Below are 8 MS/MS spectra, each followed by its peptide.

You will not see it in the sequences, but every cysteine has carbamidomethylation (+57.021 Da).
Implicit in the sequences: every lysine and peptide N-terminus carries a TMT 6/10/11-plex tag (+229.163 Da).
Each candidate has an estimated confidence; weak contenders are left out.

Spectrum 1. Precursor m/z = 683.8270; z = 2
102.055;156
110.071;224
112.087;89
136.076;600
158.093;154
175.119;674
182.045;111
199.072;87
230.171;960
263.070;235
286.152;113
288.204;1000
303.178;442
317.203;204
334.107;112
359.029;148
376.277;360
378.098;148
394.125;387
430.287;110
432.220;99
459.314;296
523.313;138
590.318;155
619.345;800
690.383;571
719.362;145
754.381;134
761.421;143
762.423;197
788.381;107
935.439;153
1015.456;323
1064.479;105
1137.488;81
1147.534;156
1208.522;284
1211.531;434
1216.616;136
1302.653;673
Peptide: SLCESEEQR
Match confidence: 0.99
Protein's organism: Homo sapiens
Fragment annotation: 102.055 [Imm-E]; 112.087 [Imm-R-NH3]; 158.093 [y1-NH3]; 175.119 [y1]; 230.171 [tag ion]; 286.152 [y2-NH3]; 303.178 [y2]; 317.203 [b1]; 430.287 [b2]; 432.220 [y3]; 590.318 [b3]; 719.362 [b4]; 788.381 [b5-H2O]; 935.439 [b6]; 1064.479 [b7]

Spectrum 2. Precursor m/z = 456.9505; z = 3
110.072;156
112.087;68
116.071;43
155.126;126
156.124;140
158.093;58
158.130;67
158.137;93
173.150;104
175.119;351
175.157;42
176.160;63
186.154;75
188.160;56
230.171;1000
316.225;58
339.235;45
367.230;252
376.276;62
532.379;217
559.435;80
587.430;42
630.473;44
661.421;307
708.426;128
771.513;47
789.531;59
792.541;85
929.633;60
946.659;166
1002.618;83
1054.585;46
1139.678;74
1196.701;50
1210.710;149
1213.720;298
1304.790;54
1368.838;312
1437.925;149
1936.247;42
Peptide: HLLDEKR
Match confidence: 0.98
Protein's organism: Homo sapiens
Fragment annotation: 110.072 [Imm-H]; 112.087 [Imm-R-NH3]; 158.093 [y1-NH3]; 175.119 [y1]; 230.171 [tag ion]; 339.235 [a1]; 367.230 [b1]; 532.379 [y2]; 661.421 [y3]; 708.426 [b4]; 1002.618 [y6]; 1368.838 [precursor]

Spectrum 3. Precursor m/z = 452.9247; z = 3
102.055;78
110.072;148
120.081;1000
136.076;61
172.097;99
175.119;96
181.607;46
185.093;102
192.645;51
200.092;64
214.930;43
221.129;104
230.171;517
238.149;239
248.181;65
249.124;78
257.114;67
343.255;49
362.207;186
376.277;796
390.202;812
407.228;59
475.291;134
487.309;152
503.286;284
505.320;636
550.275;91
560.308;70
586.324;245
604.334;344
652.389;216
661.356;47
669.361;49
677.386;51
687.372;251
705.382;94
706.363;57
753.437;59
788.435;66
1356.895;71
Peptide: CITTFEK
Match confidence: 0.99
Protein's organism: Homo sapiens
Fragment annotation: 102.055 [Imm-E]; 120.081 [Imm-F]; 221.129 [internal TF-CO]; 230.171 [tag ion]; 249.124 [internal TF]; 362.207 [a1]; 376.277 [y1]; 390.202 [b1]; 475.291 [a2]; 487.309 [y2-H2O]; 503.286 [b2]; 505.320 [y2]; 586.324 [b3-H2O]; 604.334 [b3]; 652.389 [y3]; 677.386 [a4]; 687.372 [b4-H2O]; 705.382 [b4]; 753.437 [y4]

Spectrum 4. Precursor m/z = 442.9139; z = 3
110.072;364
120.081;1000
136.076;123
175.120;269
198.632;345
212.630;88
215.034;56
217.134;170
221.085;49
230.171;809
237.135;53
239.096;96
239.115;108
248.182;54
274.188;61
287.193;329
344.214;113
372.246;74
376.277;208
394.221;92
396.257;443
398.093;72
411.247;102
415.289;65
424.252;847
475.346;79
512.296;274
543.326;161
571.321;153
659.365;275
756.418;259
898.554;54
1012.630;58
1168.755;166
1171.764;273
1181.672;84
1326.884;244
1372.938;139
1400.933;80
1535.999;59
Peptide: GHFPFTHVR
Match confidence: 0.99
Protein's organism: Homo sapiens
Fragment annotation: 110.072 [Imm-H]; 120.081 [Imm-F]; 175.120 [y1]; 212.630 [b2 2+]; 230.171 [tag ion]; 237.135 [internal HV]; 239.115 [internal TH]; 274.188 [y2]; 287.193 [b1]; 394.221 [y3-NH3]; 396.257 [a2]; 411.247 [y3]; 424.252 [b2]; 512.296 [y4]; 543.326 [a3]; 571.321 [b3]; 659.365 [y5]; 756.418 [y6]

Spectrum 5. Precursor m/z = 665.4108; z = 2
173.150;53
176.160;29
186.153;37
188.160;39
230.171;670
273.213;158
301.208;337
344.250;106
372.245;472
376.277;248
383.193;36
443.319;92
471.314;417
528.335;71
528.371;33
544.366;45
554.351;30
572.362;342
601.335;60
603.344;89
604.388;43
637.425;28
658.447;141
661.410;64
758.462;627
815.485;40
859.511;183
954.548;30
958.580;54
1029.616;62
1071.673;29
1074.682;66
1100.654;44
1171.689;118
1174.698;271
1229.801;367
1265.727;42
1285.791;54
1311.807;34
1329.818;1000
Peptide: AGITVGPEK
Match confidence: 0.90
Protein's organism: Homo sapiens
Fragment annotation: 230.171 [tag ion]; 273.213 [a1]; 301.208 [b1]; 376.277 [y1]; 383.193 [internal VGPE]; 443.319 [a3]; 471.314 [b3]; 544.366 [a4]; 554.351 [b4-H2O]; 572.362 [b4]; 758.462 [y5]; 859.511 [y6]; 954.548 [b8]; 1029.616 [y8]; 1329.818 [precursor]

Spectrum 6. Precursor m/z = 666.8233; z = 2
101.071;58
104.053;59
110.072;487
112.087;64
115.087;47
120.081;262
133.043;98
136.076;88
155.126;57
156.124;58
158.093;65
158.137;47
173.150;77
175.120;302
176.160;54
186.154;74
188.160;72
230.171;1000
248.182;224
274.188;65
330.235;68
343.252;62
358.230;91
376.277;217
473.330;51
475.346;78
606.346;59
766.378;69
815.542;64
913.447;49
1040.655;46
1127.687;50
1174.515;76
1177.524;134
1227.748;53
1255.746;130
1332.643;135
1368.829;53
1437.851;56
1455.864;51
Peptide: QTFCFMNR
Match confidence: 0.99
Protein's organism: Homo sapiens
Fragment annotation: 101.071 [Imm-Q]; 104.053 [Imm-M]; 112.087 [Imm-R-NH3]; 120.081 [Imm-F]; 133.043 [Imm-C(cam)]; 158.093 [y1-NH3]; 175.120 [y1]; 230.171 [tag ion]; 330.235 [a1]; 358.230 [b1]; 606.346 [b3]; 766.378 [b4]; 913.447 [b5]; 1332.643 [precursor]

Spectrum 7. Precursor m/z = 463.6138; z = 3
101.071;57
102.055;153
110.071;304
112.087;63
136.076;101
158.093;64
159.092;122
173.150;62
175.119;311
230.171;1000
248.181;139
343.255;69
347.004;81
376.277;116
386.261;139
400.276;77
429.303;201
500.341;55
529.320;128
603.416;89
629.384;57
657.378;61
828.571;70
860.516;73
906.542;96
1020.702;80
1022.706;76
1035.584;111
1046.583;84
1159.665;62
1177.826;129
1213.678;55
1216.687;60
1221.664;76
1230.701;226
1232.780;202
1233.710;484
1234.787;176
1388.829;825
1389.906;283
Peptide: LGEQEAKR
Match confidence: 0.90
Protein's organism: Homo sapiens
Fragment annotation: 101.071 [Imm-Q]; 102.055 [Imm-E]; 112.087 [Imm-R-NH3]; 158.093 [y1-NH3]; 175.119 [y1]; 230.171 [tag ion]; 343.255 [b1]; 400.276 [b2]; 529.320 [b3]; 603.416 [y3]; 629.384 [a4]; 657.378 [b4]; 860.516 [y5]; 1046.583 [y7]; 1388.829 [precursor]

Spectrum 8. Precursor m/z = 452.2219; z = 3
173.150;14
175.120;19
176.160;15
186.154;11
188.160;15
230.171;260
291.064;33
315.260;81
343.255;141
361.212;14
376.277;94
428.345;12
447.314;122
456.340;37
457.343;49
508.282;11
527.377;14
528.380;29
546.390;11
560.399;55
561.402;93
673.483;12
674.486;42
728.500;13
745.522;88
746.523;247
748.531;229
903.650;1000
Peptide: MFEDPETTR
Match confidence: 0.90
Protein's organism: Homo sapiens
Fragment annotation: 175.120 [y1]; 230.171 [tag ion]; 361.212 [b1]; 508.282 [b2]

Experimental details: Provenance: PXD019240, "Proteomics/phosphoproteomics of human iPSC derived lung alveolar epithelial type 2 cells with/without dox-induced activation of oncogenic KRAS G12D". This sample is of Homo sapiens origin. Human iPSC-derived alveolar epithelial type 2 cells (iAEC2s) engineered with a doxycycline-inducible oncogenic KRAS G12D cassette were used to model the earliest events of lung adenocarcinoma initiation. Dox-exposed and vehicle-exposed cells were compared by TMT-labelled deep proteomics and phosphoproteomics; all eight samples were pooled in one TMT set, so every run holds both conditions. Enzymatic digestion was performed using trypsin. Source instrument: Q Exactive HF-X. Multiply charged fragments may be listed at their singly charged m/z, since the data were charge-deconvoluted.